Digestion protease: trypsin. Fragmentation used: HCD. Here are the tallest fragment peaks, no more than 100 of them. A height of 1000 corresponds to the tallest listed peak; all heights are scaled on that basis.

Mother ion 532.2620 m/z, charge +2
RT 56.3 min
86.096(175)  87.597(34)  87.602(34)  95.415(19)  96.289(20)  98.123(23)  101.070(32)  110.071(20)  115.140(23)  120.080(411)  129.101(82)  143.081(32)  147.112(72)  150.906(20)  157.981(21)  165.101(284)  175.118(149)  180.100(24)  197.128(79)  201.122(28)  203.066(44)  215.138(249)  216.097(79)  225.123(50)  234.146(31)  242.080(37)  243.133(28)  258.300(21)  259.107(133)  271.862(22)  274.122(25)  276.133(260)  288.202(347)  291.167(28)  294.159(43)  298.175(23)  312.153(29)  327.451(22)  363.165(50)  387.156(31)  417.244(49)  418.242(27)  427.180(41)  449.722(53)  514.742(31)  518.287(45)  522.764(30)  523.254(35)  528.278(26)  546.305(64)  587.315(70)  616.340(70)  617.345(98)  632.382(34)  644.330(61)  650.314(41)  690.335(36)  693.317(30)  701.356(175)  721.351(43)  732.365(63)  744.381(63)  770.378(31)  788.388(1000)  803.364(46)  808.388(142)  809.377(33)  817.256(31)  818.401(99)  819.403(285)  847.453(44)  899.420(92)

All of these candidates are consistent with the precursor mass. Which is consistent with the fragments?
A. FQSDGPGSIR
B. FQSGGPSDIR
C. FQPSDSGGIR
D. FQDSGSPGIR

FQSGGPSDIR, option B.

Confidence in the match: 99%
Assignments: [(175.118, "y1"), (288.202, "y2"), (587.315, "y5"), (294.159, "y5++"), (644.330, "y6"), (701.356, "y7"), (788.388, "y8"), (276.133, "b2"), (363.165, "b3"), (770.378, "y8-H2O"), (899.420, "y9-NH3"), (449.722, "y9-H2O++"), (259.107, "b2-NH3"), (523.254, "parent-H2O++"), (203.066, "int. SD"), (216.097, "int. QS"), (86.096, "imm. L/I"), (101.070, "imm. Q"), (120.080, "imm. F")]